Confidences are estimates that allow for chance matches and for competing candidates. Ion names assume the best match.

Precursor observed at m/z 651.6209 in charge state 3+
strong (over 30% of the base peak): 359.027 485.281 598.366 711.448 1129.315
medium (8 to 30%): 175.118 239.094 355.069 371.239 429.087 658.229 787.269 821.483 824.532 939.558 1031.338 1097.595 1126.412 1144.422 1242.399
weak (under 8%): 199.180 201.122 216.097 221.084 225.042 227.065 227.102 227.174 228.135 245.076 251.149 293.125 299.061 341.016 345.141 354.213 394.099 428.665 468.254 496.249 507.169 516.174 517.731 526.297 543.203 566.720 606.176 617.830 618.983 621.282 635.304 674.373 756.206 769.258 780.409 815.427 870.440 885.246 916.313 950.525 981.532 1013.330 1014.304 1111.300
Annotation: 175.118 is y1 +R | 371.239 is y3 +PV | 485.281 is y4 +N | 598.366 is y5 +I | 711.448 is y6 +I | 824.532 is y7 +I | 939.558 is y8 +D | 216.097 is b2 +SQ | 345.141 is b3 +E | 756.206 is b6 +S(ph)ED | 885.246 is b7 +E | 1129.315 is b9 +ED | 1242.399 is b10 +I | 354.213 is y3-17 | 468.254 is y4-17 | 543.203 is b5-98 | 658.229 is b6-98 | 787.269 is b7-98 | 916.313 is b8-98 | 1031.338 is b9-98 | 1111.300 is b9-18 | 1144.422 is b10-98 | 199.180 is internal-II-28 | 227.065 is internal-ED-18 | 227.174 is internal-II | 228.135 is internal-IN | 245.076 is internal-ED
Assignment: SQES(ph)EDEEDIIINPVR, good; alternatively S(ph)QESEDEEDIIINPVR, speculative
The fragments leave the site open.
Molecular formula: C77H126N21O36P | Calculated monoisotopic mass: 1951.8412 Da | Error: -0.2 ppm | Explained intensity: 64% | Cleavages seen: 11 of 15 | Measured neutral mass: 1951.841 Da | Order not fixed by the main ion series: S1-Q2, S4-D6, P14-V15

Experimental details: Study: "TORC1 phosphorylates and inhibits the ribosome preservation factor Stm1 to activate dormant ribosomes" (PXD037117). The study covers Saccharomyces cerevisiae and Homo sapiens. Conditions of this sample: extract: phosphopeptides (Fe(III)-IMAC enrichment). Measurements were performed with Orbitrap Fusion Lumos as the instrument.